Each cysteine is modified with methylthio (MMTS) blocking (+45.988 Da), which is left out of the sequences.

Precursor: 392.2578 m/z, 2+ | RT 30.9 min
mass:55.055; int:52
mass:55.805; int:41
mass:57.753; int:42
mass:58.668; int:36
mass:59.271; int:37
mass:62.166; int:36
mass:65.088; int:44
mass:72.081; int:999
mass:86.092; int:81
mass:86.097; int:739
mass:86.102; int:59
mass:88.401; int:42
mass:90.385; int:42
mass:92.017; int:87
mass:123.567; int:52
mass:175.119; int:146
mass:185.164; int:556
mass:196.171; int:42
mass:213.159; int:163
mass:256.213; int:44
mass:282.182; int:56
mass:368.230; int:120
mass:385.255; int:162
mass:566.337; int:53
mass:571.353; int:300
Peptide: VLSVPLR
Reliability: fair
Could also be: n/a
Fragment annotation: V immonium at 72.081; L/I immonium at 86.097; y1 at 175.119; a2 at 185.164; b2 at 213.159; b3-H2O at 282.182; y3-NH3 at 368.230; y3 at 385.255; y5 at 571.353

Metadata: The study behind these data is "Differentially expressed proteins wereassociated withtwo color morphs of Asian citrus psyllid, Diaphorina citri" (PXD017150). The sample was prepared from Diaphorina citri. Enzyme: trypsin. The instrument in this experiment was Q Exactive.